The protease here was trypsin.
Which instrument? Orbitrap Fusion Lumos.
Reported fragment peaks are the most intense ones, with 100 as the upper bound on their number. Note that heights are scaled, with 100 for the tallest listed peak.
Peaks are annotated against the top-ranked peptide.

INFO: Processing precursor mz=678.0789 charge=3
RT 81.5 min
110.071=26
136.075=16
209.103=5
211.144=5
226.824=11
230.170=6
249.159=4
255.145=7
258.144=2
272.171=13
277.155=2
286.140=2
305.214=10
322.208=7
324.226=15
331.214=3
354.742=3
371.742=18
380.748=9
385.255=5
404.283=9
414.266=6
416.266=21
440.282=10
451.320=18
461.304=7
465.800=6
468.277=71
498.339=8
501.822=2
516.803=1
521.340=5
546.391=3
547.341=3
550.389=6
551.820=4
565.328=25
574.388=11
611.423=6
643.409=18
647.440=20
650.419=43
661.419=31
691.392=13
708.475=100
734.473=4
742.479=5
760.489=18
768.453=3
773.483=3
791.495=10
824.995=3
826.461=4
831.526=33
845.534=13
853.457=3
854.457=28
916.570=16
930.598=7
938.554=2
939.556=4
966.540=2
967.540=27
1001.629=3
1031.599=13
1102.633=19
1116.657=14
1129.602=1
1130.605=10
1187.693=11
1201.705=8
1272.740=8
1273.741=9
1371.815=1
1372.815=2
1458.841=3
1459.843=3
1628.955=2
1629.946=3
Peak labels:
110.071 imm. H
209.103 int. AH
211.144 int. PL
255.145 y2-NH3+
258.144 int. GLS
272.171 y2+
286.140 int. VAD
305.214 intact tag
324.226 int. PLL
354.742 y6++
385.255 y3+
404.283 b1+
461.304 b2+
498.339 y4+
546.391 a3+
551.820 y10++
574.388 b3+
611.423 y5+
643.409 b4-H2O+
661.419 b4+
708.475 y6+
742.479 b5-H2O+
760.489 b5+
831.526 b6+
845.534 y7+
916.570 y8+
930.598 b7+
1001.629 b8+
1031.599 y9+
1102.633 y10+
1116.657 b9+
1187.693 b10+
1201.705 y11+
1272.740 y12+
1273.741 y12+ M+1
1371.815 y13+
1372.815 y13+ M+1
1458.841 y14+
1459.843 y14+ M+1
1628.955 y16+
1629.946 y16+ M+1
Candidates:
1) (tmtpro)-VGLSVAVADAHPLLIPR 0.99
Precursor mass error: -0.8 ppm
Share of listed intensity explained: 53%
Cleavages seen: 15 of 16
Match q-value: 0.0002
Neutral mass: 2031.215 Da
Order not fixed by the main ion series: P16-R17
Probably mixed in: (tmtpro)-LESGYLYLGSPVK(tmtpro) (3+), giving y1+ 451.320, b2+ 547.341, y2+ 550.389, y3+ 647.440, b4+ 691.392, y4+ 734.473, y5+ 791.495, b5+ 854.457, b6+ 967.540, b7+ 1130.605